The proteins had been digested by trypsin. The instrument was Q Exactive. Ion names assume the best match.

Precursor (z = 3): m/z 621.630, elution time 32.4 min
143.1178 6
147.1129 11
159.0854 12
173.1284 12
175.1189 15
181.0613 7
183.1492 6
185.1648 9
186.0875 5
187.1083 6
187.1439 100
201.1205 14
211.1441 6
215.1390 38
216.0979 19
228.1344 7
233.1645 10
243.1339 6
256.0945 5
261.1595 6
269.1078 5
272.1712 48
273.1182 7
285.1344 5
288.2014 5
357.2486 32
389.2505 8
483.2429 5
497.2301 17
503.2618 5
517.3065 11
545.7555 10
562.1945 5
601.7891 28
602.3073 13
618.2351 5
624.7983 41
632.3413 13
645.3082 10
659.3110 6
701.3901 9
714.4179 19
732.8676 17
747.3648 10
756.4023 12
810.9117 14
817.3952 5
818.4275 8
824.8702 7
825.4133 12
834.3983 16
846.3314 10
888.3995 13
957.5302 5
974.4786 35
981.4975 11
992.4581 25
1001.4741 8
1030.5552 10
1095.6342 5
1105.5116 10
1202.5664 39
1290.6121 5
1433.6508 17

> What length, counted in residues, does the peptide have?
17 residues.

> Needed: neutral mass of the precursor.
Subtract 1.00728 from the m/z and multiply the result by 3: 1861.868 Da.

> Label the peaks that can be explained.
147.1129 = y1 +K, 357.2486 = y3 +PI, 756.4023 = y6 +DFH, 974.4786 = y8 +SM, 1105.5116 = y9 +M, 1202.5664 = y10 +P, 601.7891 = y10 2+, 645.3082 = y11 2+ +S, 1433.6508 = y13 +GS, 824.8702 = y15 2+ +SQ, 215.1390 = b2 +TL, 187.1439 = a2, 273.1182 = internal SQG, 562.1945 = internal PMSMD

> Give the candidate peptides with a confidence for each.
TLSQGSSPMSMDFHPIK, near certain, 99%

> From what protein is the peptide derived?
Protein TOPLESS (TPL, Q94AI7), residues 351 to 367; it is shared, with other genes numbering 7.

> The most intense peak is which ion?
m/z 187.1439 is a2: the first 2 residues (TL), charge 1+, minus CO.

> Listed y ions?
y1, y3, y6, y8, y9, y10, y11, y13 and y15.